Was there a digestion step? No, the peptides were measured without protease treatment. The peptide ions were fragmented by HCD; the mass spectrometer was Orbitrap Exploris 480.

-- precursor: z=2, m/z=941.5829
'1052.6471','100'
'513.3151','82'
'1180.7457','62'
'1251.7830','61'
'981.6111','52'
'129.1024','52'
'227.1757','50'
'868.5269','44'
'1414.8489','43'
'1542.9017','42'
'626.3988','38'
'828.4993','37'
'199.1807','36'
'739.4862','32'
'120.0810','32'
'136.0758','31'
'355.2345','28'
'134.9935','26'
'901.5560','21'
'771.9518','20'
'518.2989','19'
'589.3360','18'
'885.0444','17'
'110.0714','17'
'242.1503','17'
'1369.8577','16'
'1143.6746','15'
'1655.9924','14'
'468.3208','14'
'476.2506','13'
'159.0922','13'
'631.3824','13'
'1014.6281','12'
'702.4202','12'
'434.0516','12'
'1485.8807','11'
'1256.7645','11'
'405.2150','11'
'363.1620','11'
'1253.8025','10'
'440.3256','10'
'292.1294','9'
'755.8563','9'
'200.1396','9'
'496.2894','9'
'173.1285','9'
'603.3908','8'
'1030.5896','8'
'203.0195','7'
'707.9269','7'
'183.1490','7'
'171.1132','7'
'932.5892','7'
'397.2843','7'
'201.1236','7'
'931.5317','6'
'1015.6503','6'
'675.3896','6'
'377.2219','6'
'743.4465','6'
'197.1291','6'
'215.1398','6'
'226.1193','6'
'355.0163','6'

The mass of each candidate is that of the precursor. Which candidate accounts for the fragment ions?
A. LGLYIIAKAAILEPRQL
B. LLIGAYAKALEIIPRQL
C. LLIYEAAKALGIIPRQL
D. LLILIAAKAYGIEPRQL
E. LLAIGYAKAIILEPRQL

B
Matches (b and y ions) = 6 for A, 27 for B, 12 for C, 8 for D and 19 for E.

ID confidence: 99%
Peak annotations: y9 (1052.65), y4 (513.32), y10 (1180.75), y11 (1251.78), y8 (981.61), b2 (227.18), y7 (868.53), y12 (1414.85), y14 (1542.90), y5 (626.40), y15^2+ (828.50), a2 (199.18), y6 (739.49), imm. Y (136.08), int LIGA (355.23), b9 (901.56), y14^2+ (771.95), y16^2+ (885.04), y2-H2O (242.15), b13 (1369.86), b11 (1143.67), y15 (1655.99), b5 (468.32), b6 (631.38), b10 (1014.63), b7 (702.42), y13 (1485.88), b12 (1256.76), int IGAY (405.22), a5 (440.33), int GAY (292.13), int AK (200.14), y4-NH3 (496.29), a6 (603.39), y12^2+ (707.93), int IG (171.11), b4 (397.28), y13^2+ (743.45)